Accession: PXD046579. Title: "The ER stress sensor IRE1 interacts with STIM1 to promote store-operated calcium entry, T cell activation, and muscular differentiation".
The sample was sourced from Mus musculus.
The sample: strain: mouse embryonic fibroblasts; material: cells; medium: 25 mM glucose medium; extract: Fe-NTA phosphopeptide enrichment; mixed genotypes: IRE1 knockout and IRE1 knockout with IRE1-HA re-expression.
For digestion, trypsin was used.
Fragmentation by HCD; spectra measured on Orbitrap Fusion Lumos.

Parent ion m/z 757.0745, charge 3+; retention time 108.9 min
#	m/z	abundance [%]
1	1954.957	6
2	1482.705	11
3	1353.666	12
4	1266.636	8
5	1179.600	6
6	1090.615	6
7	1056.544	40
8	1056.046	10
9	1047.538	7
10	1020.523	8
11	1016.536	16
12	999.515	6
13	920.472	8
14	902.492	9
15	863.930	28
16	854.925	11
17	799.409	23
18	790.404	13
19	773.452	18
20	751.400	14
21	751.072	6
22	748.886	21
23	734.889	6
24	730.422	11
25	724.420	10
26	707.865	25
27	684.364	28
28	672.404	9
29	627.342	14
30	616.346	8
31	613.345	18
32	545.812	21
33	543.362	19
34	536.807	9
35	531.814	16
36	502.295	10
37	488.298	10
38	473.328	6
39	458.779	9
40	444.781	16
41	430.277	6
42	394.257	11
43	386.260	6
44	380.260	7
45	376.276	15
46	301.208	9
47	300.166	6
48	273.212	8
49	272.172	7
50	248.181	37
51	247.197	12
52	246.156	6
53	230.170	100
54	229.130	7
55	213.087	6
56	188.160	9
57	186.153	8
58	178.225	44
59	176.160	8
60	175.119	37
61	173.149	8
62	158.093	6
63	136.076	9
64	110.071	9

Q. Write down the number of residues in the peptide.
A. 16 amino acid residues.

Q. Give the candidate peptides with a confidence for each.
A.
1. (+229.16)-AK(+229.16)EESSYNETELLAAR	99%

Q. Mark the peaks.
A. {"y(1)": 175.119, "y(2)": 246.156, "y(4)": 430.277, "y(5)": 543.362, "y(6)": 672.404, "y(7)": 773.452, "y(8)": 902.492, "y(9)": 1016.536, "y(10)": 1179.600, "y(11)": 1266.636, "y(12)": 1353.666, "y(13)": 1482.705, "b(1)": 301.208, "b(3)^2": 394.257, "b(4)^2": 458.779, "b(5)^2": 502.295, "b(6)": 1090.615, "b(6)^2": 545.812, "b(7)^2": 627.342, "b(8)^2": 684.364, "b(9)^2": 748.886, "b(10)^2": 799.409, "b(11)^2": 863.930, "b(12)^2": 920.472, "y(1)-NH3": 158.093, "y(2)-NH3": 229.130, "y(3)-NH3": 300.166, "y(9)-NH3": 999.515, "b(6)-H2O^2": 536.807, "b(10)-H2O^2": 790.404, "b(11)-H2O^2": 854.925, "a(1)": 273.212, "parent-H2O^3": 751.072, "parent-NH3^3": 751.400, "K(+229.16)EE internal": 616.346, "imm. Y": 136.076, "intact tag": 230.170}

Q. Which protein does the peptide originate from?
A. Replication factor C subunit 1 (Rfc1, P35601), residues 321 to 336.

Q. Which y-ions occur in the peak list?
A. y1, y2, y4, y5, y6, y7, y8, y9, y10, y11, y12 and y13.